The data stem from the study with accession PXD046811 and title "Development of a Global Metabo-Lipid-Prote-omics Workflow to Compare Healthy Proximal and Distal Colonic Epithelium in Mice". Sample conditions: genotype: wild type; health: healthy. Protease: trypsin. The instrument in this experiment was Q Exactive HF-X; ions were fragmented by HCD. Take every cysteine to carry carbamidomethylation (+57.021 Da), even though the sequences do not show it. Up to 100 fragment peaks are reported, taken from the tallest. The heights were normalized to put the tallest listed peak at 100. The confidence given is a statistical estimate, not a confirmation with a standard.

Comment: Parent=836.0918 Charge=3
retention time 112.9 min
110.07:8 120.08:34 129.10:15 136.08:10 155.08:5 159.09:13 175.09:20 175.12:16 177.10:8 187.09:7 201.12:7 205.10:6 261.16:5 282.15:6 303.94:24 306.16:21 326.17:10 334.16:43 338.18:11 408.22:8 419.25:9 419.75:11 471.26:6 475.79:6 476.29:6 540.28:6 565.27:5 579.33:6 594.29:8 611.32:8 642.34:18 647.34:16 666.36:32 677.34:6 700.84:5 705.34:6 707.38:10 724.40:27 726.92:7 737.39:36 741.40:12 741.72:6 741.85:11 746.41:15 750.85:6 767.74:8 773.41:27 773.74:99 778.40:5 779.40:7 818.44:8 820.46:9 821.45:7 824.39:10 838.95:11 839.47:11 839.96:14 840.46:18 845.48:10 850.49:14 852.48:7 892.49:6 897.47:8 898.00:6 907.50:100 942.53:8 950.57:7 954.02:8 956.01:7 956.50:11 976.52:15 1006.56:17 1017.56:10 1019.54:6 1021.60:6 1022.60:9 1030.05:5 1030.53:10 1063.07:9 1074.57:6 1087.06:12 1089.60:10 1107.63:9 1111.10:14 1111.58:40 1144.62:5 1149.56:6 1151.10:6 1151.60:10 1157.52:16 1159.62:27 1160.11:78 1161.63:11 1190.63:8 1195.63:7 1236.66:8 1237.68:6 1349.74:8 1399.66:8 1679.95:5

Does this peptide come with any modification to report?
The answer is no.

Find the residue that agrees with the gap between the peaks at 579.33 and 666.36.
Taking the difference yields 87.03, in agreement with serine (S), residue mass 87.03.

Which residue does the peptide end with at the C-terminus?
Arginine, written R.

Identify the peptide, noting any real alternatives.
FWLADCHQVLETVGLASQLYR
Est. probability: 99%
Other contenders: none

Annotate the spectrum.
175.12 (y(1)) | 338.18 (y(2)) | 579.33 (y(4)) | 666.36 (y(5)) | 737.39 (y(6)) | 850.49 (y(7)) | 907.50 (y(8)) | 1006.56 (y(9)) | 1107.63 (y(10)) | 1236.66 (y(11)) | 1349.74 (y(12)) | 1030.53 (y(18)^2) | 1087.06 (y(19)^2) | 334.16 (b(2)) | 1157.52 (b(9)) | 1399.66 (b(11)) | 750.85 (b(12)^2) | 1089.60 (y(10)-H2O) | 741.85 (b(12)-H2O^2) | 306.16 (a(2)) | 419.25 (a(3)) | 110.07 (immonium H) | 120.08 (immonium F) | 136.08 (immonium Y) | 159.09 (immonium W)

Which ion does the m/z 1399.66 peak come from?
The annotation at m/z 1399.66 is b(11), which stands for the first 11 residues (FWLADCHQVLE), charge 1+.

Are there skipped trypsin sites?
None were missed.